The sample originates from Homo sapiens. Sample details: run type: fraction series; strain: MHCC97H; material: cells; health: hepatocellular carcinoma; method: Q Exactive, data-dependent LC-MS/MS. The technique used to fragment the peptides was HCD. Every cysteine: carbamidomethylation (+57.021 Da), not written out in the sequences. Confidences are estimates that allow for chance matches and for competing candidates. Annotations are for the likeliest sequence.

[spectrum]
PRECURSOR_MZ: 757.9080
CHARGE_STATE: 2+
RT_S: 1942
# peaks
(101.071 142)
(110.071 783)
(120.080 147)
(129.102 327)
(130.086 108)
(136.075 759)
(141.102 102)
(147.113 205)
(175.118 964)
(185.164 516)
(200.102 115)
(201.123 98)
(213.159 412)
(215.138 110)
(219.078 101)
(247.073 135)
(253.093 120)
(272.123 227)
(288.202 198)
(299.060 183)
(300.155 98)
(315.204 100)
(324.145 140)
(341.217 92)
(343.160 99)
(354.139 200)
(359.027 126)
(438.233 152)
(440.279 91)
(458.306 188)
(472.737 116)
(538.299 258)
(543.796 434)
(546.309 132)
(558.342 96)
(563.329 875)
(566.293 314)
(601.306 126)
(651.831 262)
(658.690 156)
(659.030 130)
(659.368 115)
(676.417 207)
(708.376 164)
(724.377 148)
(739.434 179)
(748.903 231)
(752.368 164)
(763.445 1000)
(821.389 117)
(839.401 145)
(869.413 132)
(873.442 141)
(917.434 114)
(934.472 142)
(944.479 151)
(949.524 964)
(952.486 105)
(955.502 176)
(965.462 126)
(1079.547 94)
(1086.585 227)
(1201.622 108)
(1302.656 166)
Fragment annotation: y1 at 175.118, y4 at 563.329, y5 at 676.417, y6 at 763.445, y7 at 949.524, y8 at 1086.585, y8++ at 543.796, y9++ at 601.306, y10 at 1302.656, y10++ at 651.831, y11++ at 708.376, b2 at 213.159, b5 at 566.293, b6 at 752.368, b7 at 839.401, b8 at 952.486, b7-H2O at 821.389, b8-H2O at 934.472, a2 at 185.164, a5 at 538.299, a6 at 724.377, precursor-H2O++ at 748.903, int. SI at 201.123, int. LT at 215.138, int. DH at 253.093, int. HW at 324.145, int. TDH at 354.139, Imm-H at 110.071, Imm-Y at 136.075
Putative peptide: VLTDHWSIPYKR (99%)
Modified residues: none
Theoretical neutral mass: 1513.8041 Da
Error: -1.8 ppm
Bond coverage: 9 of 11
Protein's organism: Homo sapiens